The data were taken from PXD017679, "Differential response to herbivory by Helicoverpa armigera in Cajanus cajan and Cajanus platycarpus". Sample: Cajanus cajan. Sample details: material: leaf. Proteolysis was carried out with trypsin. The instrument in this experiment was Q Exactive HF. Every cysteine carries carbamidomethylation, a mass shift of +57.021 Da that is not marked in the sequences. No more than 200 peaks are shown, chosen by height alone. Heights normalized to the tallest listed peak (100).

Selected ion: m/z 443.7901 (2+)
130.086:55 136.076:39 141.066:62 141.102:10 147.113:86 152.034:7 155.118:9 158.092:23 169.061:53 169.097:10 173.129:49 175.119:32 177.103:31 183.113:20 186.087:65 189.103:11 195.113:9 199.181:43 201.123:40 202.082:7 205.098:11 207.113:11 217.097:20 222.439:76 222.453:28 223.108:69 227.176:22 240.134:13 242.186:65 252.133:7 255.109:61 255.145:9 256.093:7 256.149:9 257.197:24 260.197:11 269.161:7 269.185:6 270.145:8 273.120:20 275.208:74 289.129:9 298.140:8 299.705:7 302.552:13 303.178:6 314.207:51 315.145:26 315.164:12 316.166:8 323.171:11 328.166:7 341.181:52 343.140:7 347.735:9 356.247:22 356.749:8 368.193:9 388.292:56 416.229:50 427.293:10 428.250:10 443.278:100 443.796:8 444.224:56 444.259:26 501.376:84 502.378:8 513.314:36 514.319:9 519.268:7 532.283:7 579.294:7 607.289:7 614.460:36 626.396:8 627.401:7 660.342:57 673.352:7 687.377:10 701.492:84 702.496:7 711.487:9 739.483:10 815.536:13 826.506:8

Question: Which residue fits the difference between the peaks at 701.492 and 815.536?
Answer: It works out to 114.044, which fits asparagine (N) (residue mass 114.043).

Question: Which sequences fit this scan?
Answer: ANSLILKK
Conf.: near certain

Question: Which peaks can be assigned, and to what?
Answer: 130.09 (y1-NH3), 147.11 (y1), 158.09 (a2), 169.06 (b2-NH3), 186.09 (b2), 255.11 (b3-H2O), 256.09 (b3-NH3), 257.20 (y2-H2O), 273.12 (b3), 275.21 (y2), 314.21 (int(SLI)), 315.16 (int(NSL)), 368.19 (b4-H2O), 388.29 (y3), 427.29 (int(SLIL)), 428.25 (int(NSLI)), 501.38 (y4), 502.38 (y4+i), 614.46 (y5), 701.49 (y6), 702.50 (y6+i), 815.54 (y7)

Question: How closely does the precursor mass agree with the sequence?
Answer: Since the calculated m/z is 443.7897, the error works out to +1.0 ppm.

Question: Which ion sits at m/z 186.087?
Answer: Identity of m/z 186.087: b2 - the first 2 residues (AN), charge 1+.